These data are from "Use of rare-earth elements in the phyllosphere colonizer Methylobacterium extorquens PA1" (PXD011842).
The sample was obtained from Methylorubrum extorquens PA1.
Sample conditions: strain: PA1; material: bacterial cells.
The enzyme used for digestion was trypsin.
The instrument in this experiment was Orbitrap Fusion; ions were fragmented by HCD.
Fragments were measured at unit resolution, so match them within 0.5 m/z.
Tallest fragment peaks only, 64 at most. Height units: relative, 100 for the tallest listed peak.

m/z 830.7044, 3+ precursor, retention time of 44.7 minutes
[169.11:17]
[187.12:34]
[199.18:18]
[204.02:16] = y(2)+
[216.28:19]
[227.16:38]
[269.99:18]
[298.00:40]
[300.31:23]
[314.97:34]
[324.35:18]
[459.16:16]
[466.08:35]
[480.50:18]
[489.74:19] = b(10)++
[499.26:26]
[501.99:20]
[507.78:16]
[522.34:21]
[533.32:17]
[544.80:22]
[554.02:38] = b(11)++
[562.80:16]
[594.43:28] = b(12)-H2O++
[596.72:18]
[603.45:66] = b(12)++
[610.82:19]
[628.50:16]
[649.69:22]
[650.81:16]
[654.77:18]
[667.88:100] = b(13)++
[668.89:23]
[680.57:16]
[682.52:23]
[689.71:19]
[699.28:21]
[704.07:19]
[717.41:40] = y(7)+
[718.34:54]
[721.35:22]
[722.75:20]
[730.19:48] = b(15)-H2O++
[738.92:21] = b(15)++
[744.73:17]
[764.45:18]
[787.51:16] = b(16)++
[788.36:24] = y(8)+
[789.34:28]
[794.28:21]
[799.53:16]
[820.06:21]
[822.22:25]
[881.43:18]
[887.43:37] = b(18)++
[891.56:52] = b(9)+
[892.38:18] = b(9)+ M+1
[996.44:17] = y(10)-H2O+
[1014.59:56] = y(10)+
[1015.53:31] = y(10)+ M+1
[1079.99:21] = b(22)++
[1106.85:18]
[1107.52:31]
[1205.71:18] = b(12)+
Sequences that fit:
1. FREN[+0.9840]GSAGASQVEAAPEAPASEENA	probable, 85%
2. anything else	outside chance, 15%
PTMs: deamidation on N4; Calculated mass: 2489.0943 Da; Error: -1.2 ppm; Intensity explained: 40%; Backbone bonds with an ion: 11 of 24; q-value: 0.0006; Protein match: Large ribosomal subunit protein uL3 (rplC, A9W4Q1); Residues: 222-246; Observed mass: 2489.091 Da